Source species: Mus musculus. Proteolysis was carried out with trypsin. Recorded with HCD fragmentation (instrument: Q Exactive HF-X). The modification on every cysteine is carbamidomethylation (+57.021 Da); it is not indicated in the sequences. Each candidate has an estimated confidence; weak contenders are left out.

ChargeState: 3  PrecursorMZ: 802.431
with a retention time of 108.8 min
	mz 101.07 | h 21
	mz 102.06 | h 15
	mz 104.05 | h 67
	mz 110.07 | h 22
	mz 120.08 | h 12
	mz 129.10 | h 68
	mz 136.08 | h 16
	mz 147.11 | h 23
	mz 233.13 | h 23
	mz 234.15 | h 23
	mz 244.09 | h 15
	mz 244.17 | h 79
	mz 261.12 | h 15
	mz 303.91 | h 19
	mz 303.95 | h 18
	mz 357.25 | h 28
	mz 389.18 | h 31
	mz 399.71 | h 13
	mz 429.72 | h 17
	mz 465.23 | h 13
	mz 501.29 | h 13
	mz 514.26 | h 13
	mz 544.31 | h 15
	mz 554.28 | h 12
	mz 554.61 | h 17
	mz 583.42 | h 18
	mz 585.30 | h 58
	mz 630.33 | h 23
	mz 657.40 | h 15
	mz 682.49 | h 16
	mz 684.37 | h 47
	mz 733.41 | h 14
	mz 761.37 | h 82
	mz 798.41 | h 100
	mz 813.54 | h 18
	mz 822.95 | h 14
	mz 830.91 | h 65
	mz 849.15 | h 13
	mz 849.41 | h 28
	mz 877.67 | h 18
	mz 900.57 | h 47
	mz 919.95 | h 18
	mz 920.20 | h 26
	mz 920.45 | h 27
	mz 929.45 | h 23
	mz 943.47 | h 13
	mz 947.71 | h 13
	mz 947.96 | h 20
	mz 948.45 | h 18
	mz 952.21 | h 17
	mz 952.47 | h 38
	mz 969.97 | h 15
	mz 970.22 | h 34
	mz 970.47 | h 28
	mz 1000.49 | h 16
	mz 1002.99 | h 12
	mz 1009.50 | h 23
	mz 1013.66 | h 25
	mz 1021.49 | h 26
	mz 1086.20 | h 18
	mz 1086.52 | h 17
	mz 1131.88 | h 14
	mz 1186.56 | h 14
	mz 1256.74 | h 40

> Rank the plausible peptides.
- CKVLEMPYQGGELSMVILLPK (0.99)

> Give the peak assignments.
147.11	y1
244.17	y2
357.25	y3
583.42	y5
682.49	y6
813.54	y7
900.57	y8
1013.66	y9
1256.74	y12
822.95	y15 2+
501.29	b4
630.33	b5
761.37	b6
429.72	b7 2+
1021.49	b8
129.10	y1-H2O
244.09	GGE internal
389.18	PYQ internal
101.07	imm Q
102.06	imm E
104.05	imm M
136.08	imm Y

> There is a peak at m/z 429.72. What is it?
You are looking at b7 2+ at m/z 429.72, which corresponds to the first 7 residues (CKVLEMP), charge 2+.

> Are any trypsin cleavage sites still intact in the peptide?
Missed sites: 1, after K2.

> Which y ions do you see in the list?
y1, y2, y3, y5, y6, y7, y8, y9, y12 and y15.